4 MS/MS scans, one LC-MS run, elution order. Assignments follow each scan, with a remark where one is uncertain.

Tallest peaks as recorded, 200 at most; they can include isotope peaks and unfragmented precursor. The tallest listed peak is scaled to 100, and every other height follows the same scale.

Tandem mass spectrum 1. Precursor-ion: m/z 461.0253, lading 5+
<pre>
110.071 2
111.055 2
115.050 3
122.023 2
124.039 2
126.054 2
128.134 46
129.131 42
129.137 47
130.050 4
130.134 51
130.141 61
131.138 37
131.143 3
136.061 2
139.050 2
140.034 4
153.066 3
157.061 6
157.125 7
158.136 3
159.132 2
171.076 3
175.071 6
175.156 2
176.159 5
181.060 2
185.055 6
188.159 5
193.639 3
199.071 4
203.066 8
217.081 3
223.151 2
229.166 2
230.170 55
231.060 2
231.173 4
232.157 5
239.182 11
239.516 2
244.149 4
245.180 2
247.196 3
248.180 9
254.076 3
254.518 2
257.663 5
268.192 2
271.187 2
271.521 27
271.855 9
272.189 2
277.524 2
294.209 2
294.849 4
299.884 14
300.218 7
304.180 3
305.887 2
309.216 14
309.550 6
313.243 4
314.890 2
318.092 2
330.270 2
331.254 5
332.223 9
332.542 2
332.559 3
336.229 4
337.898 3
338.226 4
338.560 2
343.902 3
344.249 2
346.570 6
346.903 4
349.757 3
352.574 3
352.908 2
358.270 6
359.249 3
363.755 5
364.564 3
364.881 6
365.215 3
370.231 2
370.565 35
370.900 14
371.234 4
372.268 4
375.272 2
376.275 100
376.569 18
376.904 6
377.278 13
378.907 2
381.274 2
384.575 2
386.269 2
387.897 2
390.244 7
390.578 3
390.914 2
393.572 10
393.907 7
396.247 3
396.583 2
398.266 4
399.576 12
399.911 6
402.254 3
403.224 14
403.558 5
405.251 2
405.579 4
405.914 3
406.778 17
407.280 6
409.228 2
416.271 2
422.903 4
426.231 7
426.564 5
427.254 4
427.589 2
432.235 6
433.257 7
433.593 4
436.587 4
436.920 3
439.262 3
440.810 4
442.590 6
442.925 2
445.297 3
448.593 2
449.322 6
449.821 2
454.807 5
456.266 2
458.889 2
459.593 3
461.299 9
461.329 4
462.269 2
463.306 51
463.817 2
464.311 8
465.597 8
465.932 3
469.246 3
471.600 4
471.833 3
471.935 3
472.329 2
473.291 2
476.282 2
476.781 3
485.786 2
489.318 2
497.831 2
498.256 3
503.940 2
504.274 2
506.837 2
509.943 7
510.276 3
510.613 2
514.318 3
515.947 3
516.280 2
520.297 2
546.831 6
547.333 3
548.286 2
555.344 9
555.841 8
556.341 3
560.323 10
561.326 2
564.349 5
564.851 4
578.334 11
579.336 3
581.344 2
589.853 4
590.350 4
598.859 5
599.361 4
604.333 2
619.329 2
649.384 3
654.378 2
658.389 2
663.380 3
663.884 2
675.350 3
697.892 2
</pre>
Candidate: (+229.16)-RK(+229.16)S(+79.97)LSDSES(+79.97)DDSK(+229.16) (prob. 50%); or (+229.16)-RK(+229.16)S(+79.97)LSDS(+79.97)ESDDSK(+229.16) (prob. 35%); or (+229.16)-RK(+229.16)SLS(+79.97)DSES(+79.97)DDSK(+229.16) (prob. 5%)
The doubt is over which residue is modified.
Protein's organism: Homo sapiens
Matched peaks under the best match: 376.28 [y_1], 130.14 [reporter ion], 230.17 [intact tag], 130.13 [reporter ion], 463.31 [y_2], 129.14 [reporter ion], 128.13 [reporter ion], 129.13 [reporter ion], 131.14 [reporter ion], 406.78 [b_3-H3PO4^2], 377.28 [y_1 isotope], 578.33 [y_3], 560.32 [y_3-H2O], 464.31 [y_2 isotope], 407.28 [b_3-H3PO4^2 isotope], 232.16 [y_2^2], 363.76 [b_2-NH3^2], 564.35 [b_6-H3PO4^2], 372.27 [b_2^2], 231.17 [intact tag isotope], 564.85 [b_6-H3PO4^2 isotope], 193.64 [b_1^2], 675.35 [y_4-H2O], 445.30 [y_2-H2O], 131.14 [reporter ion], 359.25 [y_1-NH3], 304.18 [b_3^3], 579.34 [y_3 isotope], 386.27 [b_1], 506.84 [b_5-H3PO4^2], 561.33 [y_3-H2O isotope], 409.23 [b_6^3], 223.15 [y_2-H2O^2], 604.33 [b_6-H2O^2], 318.09 [internal DDS]

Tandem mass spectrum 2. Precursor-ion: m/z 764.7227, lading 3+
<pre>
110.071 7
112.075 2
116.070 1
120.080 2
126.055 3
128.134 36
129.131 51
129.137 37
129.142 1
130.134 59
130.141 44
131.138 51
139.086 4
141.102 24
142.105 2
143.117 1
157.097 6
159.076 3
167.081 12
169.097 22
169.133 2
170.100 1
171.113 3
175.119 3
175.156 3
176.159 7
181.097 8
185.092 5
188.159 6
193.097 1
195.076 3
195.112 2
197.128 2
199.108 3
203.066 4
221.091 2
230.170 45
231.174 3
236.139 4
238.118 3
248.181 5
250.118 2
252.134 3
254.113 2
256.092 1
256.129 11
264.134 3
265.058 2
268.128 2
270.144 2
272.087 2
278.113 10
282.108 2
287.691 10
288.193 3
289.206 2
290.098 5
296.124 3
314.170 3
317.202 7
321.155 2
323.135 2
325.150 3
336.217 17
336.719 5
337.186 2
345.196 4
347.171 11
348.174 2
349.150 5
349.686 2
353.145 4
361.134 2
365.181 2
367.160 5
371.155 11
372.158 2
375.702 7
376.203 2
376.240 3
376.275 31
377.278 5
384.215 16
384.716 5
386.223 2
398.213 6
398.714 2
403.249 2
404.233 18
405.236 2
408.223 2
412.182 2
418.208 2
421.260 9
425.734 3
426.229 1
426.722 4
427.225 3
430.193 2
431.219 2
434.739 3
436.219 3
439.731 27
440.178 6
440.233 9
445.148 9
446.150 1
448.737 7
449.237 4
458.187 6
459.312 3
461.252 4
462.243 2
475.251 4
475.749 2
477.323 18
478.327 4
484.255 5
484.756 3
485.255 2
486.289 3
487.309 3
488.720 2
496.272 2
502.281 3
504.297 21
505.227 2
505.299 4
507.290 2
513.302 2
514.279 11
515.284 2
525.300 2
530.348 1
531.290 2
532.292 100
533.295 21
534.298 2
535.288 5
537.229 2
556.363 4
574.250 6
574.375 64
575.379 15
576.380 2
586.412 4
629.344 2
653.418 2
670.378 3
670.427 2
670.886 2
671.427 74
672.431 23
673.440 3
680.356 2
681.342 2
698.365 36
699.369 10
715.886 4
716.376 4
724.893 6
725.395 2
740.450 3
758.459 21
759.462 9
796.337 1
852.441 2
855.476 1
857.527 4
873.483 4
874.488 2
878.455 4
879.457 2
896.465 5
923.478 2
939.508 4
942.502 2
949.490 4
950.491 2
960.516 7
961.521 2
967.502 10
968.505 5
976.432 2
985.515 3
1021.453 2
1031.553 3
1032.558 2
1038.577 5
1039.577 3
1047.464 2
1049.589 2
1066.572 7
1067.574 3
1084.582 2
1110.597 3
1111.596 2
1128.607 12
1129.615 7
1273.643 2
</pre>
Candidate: (+229.16)-SSQPS(+79.97)PTAVPASDSPPTK(+229.16) (prob. 98%)
Modified residues: a TMT 6/10/11-plex tag on the N-terminus, phosphorylation on S5 and a TMT 6/10/11-plex tag on K18 | Calculated monoisotopic mass: 2291.1452 Da | Protein's organism: Homo sapiens
Matched peaks: 532.29 [b_3], 671.43 [y_4], 574.38 [y_3], 130.13 [reporter ion], 131.14 [reporter ion], 129.13 [reporter ion], 230.17 [intact tag], 130.14 [reporter ion], 129.14 [reporter ion], 128.13 [reporter ion], 698.37 [b_5-H3PO4], 376.28 [y_1], 141.10 [internal PA-CO], 672.43 [y_4 isotope], 169.10 [internal PA], 758.46 [y_5], 533.30 [b_3 isotope], 504.30 [a_3], 404.23 [b_2], 477.32 [y_2], 336.22 [y_4^2], 575.38 [y_3 isotope], 1128.61 [y_9], 167.08 [internal SP-H2O], 514.28 [b_3-H2O], 256.13 [internal PAS], 371.16 [internal PASD], 287.69 [y_3^2], 699.37 [b_5-H3PO4 isotope], 967.50 [b_8-H3PO4], 759.46 [y_5 isotope], 181.10 [internal PT-H2O], 1066.57 [b_9-H3PO4], 960.52 [y_7], 317.20 [b_1], 1129.62 [y_9 isotope], 157.10 [internal SP-CO], 458.19 [internal PASDS], 896.47 [b_7-H3PO4], 968.51 [b_8-H3PO4 isotope], 336.72 [y_4^2 isotope], 290.10 [internal SDS], 185.09 [internal SP], 377.28 [y_1 isotope], 873.48 [y_6], 556.36 [y_3-H2O], 505.30 [a_3 isotope], 478.33 [y_2 isotope], 203.07 [internal SD], 1031.55 [y_8], 376.24 [a_2], 171.11 [internal AV], 231.17 [intact tag isotope], 199.11 [internal PT], 238.12 [internal PAS-H2O], 1067.57 [b_9-H3PO4 isotope], 1110.60 [y_9-H2O], 159.08 [internal AS], 673.44 [y_4 2nd isotope], 252.13 [internal PTA-H2O], 459.31 [y_2-H2O], 288.19 [y_3^2 isotope], 740.45 [y_5-H2O], 961.52 [y_7 isotope], 386.22 [b_2-H2O], 976.43 [b_7-H2O], 653.42 [y_4-H2O], 272.09 [internal SDS-H2O], 265.06 [internal PS(+79.97)], 270.14 [internal PTA], 405.24 [b_2 isotope], 289.21 [a_1], 1047.46 [b_8-H2O], 142.11 [internal PA-CO isotope], 197.13 [internal VP], 169.13 [internal VP-CO], 629.34 [b_4], 1111.60 [y_9-H2O isotope], 534.30 [b_3 2nd isotope], 372.16 [internal PASD isotope], 515.28 [b_3-H2O isotope], 1032.56 [y_8 isotope], 874.49 [y_6 isotope], 195.11 [internal PP], 576.38 [y_3 2nd isotope], 361.13 [internal ASDS], 942.50 [y_7-H2O], 143.12 [internal AV-CO], 796.34 [b_5], 129.14 [reporter ion], 855.48 [y_6-H2O], 170.10 [internal PA isotope]

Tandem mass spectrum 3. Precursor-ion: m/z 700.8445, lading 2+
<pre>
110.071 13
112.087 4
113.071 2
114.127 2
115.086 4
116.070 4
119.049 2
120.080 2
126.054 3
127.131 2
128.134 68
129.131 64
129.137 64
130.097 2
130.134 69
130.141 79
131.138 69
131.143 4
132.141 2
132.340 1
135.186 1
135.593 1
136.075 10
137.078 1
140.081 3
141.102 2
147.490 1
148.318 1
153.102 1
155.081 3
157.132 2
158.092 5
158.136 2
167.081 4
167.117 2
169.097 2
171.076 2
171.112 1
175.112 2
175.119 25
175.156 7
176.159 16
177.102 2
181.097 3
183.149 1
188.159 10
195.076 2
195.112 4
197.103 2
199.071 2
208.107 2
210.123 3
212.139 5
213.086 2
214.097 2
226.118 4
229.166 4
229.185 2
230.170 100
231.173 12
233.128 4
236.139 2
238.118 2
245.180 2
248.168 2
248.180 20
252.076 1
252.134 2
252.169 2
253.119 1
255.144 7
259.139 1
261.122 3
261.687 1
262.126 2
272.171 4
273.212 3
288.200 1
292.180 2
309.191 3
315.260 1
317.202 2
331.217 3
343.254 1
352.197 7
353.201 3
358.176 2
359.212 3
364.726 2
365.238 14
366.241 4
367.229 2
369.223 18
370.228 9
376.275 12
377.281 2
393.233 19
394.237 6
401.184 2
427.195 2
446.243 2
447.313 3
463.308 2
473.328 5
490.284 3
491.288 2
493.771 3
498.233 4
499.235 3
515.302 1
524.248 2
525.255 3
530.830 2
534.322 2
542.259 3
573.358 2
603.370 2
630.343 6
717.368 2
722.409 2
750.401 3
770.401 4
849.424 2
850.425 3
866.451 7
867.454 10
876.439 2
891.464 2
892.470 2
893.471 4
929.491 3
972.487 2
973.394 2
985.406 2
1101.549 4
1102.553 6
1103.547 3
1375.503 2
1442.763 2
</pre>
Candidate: (+229.16)-YPPYTT(+79.97)PPR (prob. 75%); or (+229.16)-YPPYT(+79.97)TPPR (prob. 15%)
The doubt is over which residue is modified.
Protein's organism: Homo sapiens
Matched peaks under the best match: 230.17 [intact tag], 130.14 [reporter ion], 131.14 [reporter ion], 130.13 [reporter ion], 128.13 [reporter ion], 129.14 [reporter ion], 129.13 [reporter ion], 175.12 [y_1], 393.23 [b_1], 369.22 [y_3], 365.24 [a_1], 231.17 [intact tag isotope], 136.08 [imm Y], 370.23 [y_3 isotope], 255.14 [y_2-NH3], 352.20 [y_3-NH3], 394.24 [b_1 isotope], 158.09 [y_1-NH3], 112.09 [imm R-NH3], 366.24 [a_1 isotope], 272.17 [y_2], 131.14 [reporter ion], 490.28 [b_2], 353.20 [y_3-NH3 isotope], 750.40 [b_4], 127.13 [reporter ion], 722.41 [a_4], 132.14 [reporter ion isotope], 491.29 [b_2 isotope], 358.18 [internal PPY], 137.08 [imm Y isotope]

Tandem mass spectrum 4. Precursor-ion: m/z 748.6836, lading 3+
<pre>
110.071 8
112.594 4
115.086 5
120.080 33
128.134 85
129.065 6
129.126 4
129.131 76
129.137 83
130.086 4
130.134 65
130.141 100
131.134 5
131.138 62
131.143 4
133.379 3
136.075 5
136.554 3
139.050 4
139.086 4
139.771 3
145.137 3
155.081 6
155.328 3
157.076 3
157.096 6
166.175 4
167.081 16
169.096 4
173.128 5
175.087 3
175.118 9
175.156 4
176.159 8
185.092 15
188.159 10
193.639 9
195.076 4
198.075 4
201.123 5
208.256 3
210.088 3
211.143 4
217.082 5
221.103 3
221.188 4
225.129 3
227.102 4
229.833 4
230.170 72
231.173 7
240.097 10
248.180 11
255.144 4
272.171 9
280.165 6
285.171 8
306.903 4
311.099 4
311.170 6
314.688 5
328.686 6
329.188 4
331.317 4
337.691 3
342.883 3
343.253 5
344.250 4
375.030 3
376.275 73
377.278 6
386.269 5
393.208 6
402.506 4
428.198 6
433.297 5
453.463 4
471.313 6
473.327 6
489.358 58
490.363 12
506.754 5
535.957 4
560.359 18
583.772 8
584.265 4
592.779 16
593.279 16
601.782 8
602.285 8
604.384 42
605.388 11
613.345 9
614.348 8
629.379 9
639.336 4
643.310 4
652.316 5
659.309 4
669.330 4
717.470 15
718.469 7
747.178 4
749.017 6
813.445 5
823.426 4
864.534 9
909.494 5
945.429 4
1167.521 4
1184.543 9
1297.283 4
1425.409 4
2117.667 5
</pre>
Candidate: (+229.16)-RNS(+79.97)SEAS(+79.97)SGDFLDLK(+229.16) (prob. 50%); or (+229.16)-RNS(+79.97)SEASS(+79.97)GDFLDLK(+229.16) (prob. 40%); or (+229.16)-RNSS(+79.97)EAS(+79.97)SGDFLDLK(+229.16) (prob. 5%)
The doubt is over which residue is modified.
Protein's organism: Homo sapiens
Matched peaks under the best match: 130.14 [reporter ion], 128.13 [reporter ion], 129.14 [reporter ion], 129.13 [reporter ion], 376.28 [y_1], 230.17 [intact tag], 130.13 [reporter ion], 131.14 [reporter ion], 489.36 [y_2], 604.38 [y_3], 120.08 [imm F], 717.47 [y_4], 490.36 [y_2 isotope], 605.39 [y_3 isotope], 193.64 [b_1^2], 864.53 [y_5], 285.17 [b_3-H3PO4^2], 231.17 [intact tag isotope], 718.47 [y_4 isotope], 377.28 [y_1 isotope], 393.21 [b_5-H3PO4^2], 328.69 [b_4-H3PO4^2], 386.27 [b_1], 131.13 [reporter ion], 329.19 [b_4-H3PO4^2 isotope], 129.13 [reporter ion], 131.14 [reporter ion]

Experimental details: Sample source (organism): Homo sapiens. Recorded for this sample: strain: KKU-100; material: biliary tract cancer cells; extract: IMAC phosphopeptide enrichment. Protein cleavage by trypsin. The instrument in this experiment was Q Exactive.